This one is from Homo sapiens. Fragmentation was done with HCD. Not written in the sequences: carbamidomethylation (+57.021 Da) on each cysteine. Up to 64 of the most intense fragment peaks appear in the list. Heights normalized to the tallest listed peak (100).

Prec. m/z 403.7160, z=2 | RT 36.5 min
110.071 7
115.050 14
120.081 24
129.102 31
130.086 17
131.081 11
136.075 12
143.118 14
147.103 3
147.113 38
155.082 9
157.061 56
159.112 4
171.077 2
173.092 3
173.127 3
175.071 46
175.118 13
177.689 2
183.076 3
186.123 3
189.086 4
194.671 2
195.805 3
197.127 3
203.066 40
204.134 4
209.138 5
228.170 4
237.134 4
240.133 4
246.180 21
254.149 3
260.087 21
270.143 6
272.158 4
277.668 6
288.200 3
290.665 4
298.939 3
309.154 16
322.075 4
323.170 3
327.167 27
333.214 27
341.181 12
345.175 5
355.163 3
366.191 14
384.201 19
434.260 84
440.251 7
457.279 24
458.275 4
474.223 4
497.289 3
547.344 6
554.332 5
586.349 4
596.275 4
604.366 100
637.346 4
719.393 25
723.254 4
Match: SDGITSVK (confidence 0.99)
PTMs: none
Theoretical neutral mass: 805.4181 Da
Error: -0.9 ppm
Share of listed intensity explained: 56%
Bond coverage: 7 of 7
Neutral mass: 805.417 Da
Fragment ions: [(147.113, "y_1"), (246.180, "y_2"), (333.214, "y_3"), (434.260, "y_4"), (547.344, "y_5"), (604.366, "y_6"), (719.393, "y_7"), (203.066, "b_2"), (260.087, "b_3"), (474.223, "b_5"), (129.102, "y_1-H2O"), (130.086, "y_1-NH3"), (228.170, "y_2-H2O"), (586.349, "y_6-H2O"), (355.163, "b_4-H2O"), (175.071, "a_2"), (171.077, "TS-H2O internal"), (189.086, "TS internal"), (254.149, "GIT-H2O internal"), (272.158, "GIT internal")]